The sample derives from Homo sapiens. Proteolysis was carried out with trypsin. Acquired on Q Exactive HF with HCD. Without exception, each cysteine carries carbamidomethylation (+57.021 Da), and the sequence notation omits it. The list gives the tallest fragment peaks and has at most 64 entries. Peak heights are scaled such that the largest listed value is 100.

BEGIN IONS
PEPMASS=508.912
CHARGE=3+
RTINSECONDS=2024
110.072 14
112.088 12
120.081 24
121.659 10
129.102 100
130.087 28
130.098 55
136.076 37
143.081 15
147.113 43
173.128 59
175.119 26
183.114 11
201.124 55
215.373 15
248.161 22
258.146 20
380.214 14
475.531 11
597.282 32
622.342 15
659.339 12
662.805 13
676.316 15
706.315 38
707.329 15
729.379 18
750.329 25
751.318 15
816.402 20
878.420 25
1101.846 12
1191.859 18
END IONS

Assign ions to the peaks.
147.11 y1 +K; 248.16 y2 +T; 750.33 y7; 878.42 y8 +K; 597.28 y11++ +SEV; 662.81 y12++ +M; 706.32 y13++ +S; 201.12 b2 +LS; 129.10 y1-H2O; 130.09 y1-NH3; 183.11 b2-H2O; 173.13 a2

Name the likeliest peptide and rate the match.
LSMSEVKDDNSATK
Assignment confidence: secure

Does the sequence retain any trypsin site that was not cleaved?
Missed cleavages: 1; C-terminal to K7.